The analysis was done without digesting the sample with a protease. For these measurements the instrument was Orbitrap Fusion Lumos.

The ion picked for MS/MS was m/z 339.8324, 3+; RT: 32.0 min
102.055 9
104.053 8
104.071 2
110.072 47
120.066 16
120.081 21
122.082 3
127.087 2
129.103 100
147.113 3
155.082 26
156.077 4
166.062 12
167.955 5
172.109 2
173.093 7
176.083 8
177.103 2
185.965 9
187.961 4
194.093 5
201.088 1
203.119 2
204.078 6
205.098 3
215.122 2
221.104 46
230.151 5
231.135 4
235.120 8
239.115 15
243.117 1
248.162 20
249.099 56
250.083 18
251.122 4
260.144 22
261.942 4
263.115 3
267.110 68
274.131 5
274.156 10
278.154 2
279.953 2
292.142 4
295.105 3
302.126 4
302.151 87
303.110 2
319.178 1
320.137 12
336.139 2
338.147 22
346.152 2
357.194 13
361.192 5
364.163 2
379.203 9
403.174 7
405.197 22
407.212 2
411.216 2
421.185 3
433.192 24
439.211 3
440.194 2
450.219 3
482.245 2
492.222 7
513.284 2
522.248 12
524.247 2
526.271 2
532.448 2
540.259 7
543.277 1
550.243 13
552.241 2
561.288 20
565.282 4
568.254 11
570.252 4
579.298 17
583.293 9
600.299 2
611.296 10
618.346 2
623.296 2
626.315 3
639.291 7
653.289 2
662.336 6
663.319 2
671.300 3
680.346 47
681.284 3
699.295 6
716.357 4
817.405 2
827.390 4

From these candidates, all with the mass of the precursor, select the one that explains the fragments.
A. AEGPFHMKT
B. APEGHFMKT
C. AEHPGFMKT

Answer: C (AEHPGFMKT).

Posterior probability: 99%
Fragment ions:
302.151	int. PGF
680.346	y6
110.072	imm(H)
433.192	int. PGFM
338.147	b3
120.081	imm(F)
561.288	int. PGFMK
248.162	y2
120.066	y1
320.137	b3-H2O
611.296	a6
102.055	y1-H2O
379.203	y3
583.293	y5
104.053	imm(M)
173.093	a2
492.222	b5
639.291	b6
662.336	y6-H2O
361.192	y3-H2O
230.151	y2-H2O
565.282	y5-H2O
231.135	y2-NH3
292.142	int. HPG
421.185	int. EHPG
439.211	int. HPGF
526.271	y4
817.405	y7
336.139	int. GFM
346.152	int. EHP-H2O
364.163	int. EHP
663.319	y6-NH3
407.212	int. FMK
201.088	b2